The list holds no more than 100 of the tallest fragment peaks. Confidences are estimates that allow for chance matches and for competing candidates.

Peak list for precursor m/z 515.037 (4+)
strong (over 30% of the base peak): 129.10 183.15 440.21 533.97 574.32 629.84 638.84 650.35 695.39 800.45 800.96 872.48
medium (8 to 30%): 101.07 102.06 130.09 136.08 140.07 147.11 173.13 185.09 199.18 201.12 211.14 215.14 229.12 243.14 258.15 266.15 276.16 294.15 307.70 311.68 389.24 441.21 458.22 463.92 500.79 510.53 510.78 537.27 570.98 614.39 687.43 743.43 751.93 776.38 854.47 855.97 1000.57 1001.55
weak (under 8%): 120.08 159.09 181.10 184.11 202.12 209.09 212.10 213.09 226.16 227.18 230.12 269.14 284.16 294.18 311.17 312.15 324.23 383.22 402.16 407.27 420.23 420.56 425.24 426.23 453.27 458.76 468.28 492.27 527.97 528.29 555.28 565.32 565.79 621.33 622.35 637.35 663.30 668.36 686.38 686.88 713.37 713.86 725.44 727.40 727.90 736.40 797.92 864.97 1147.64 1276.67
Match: QTVEPIIEFKEEPKIEK
P(correct): 99%
Elemental formula: C94H153N21O30
Explained intensity: 80%
Protein: Flagella accessory protein D (flaD, Q6LWN9)
Location: 160-176
Protein's organism: Methanococcus maripaludis
Observed mass: 2056.119 Da
Residues whose order the peaks leave open: Q1-T2, P13-K14, I15-E16
Peak assignments: y_11++ 695.39; y_13+++ 533.97; y_10++ 638.84; y_1-H2O 129.10; y_9++ 574.32; b_4-H2O 440.21; y_10-H2O++ 629.84; y_13++ iso1 800.96; b_6-H2O 650.35; internal PI-CO 183.15; y_13++ 800.45; y_7 872.48; y_5++ 307.70; y_5 614.39; b_5-H2O 537.27; y_12++ 751.93; internal TV 201.12; y_8++ 500.79; imm. E 102.06; y_1 147.11; internal VE 229.12; internal PI 211.14; prec-NH3++++ 510.78; y_11+++ 463.92; prec-H2O++++ 510.53; internal TV-CO 173.13; b_4 458.22; a_1 101.07; y_3 389.24; y_6 743.43; internal IE 243.14; y_2-H2O 258.15; internal IE-CO 215.14; y_1-NH3 130.09; y_8 1000.57; y_7-H2O 854.47; y_14-H2O++ 855.97; internal II-CO 199.18; b_2 230.12; internal EPII 453.27; b_6 668.36; b_2-H2O 212.10; y_11-NH3++ 686.88; b_3-H2O 311.17; y_9 1147.64; y_8-NH3++ 492.27; internal PK 226.16; y_11-H2O++ 686.38; imm. F 120.08; y_9+++ 383.22; b_5 555.28; b_2-NH3 213.09; y_9-H2O++ 565.32; b_12-NH3++ 713.86; y_14++ 864.97; b_3-NH3 312.15; internal EPKI 468.28; b_12-H2O++ 713.37; internal PII 324.23; internal II 227.18; a_2 202.12; y_10+++ 426.23; y_10 1276.67

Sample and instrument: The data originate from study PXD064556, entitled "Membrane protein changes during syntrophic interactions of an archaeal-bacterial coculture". Species listed for the study: Nitratidesulfovibrio vulgaris str. Hildenborough and Methanococcus maripaludis S2. Experimental condition: treatment: monoculture; material: whole cells; medium: CCMA medium, anaerobic, 37 °C; time: stationary phase. Digestion was done with trypsin. Instrument and fragmentation method: Orbitrap Exploris 480, HCD.